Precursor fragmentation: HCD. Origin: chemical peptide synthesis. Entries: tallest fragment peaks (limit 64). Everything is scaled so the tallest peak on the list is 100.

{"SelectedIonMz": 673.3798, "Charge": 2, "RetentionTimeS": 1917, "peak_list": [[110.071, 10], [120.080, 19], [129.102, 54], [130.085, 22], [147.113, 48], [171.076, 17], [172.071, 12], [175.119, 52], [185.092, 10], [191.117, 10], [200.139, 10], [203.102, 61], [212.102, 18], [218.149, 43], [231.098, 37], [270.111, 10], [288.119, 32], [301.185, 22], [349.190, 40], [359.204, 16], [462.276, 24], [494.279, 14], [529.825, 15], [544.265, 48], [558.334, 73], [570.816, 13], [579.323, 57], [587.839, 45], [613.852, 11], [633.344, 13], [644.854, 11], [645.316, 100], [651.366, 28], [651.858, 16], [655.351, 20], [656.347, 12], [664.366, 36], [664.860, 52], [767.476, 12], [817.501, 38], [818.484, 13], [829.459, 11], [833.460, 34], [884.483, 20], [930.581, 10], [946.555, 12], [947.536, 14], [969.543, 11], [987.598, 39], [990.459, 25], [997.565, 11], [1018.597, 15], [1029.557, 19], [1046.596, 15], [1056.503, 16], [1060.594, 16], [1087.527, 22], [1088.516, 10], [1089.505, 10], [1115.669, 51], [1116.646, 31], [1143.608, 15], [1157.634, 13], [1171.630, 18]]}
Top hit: TEGAGINKLIMAK
Match confidence: firm
Elemental formula: C58H104N16O18S
Calculated monoisotopic mass: 1344.7435 Da
Precursor error: +1.1 ppm
Intensity explained: 45%
Backbone bonds with an ion: 9 of 12
Observed mass: 1344.745 Da
Order taken from the database: T1-E2, N7-L9
Annotated peaks: 129.102 y1-H2O | 130.085 y1-NH3 | 147.113 y1 | 200.139 y2-H2O | 203.102 a2 | 218.149 y2 | 231.098 b2 | 270.111 b3-H2O | 288.119 b3 | 349.190 y3 | 462.276 y4 | 529.825 y10^2 | 558.334 y11^2 | 613.852 y12-H2O^2 | 664.366 precursor-H2O^2 | 664.860 precursor-NH3^2 | 817.501 y7 | 884.483 b9 | 930.581 y8 | 987.598 y9 | 997.565 b10 | 1115.669 y11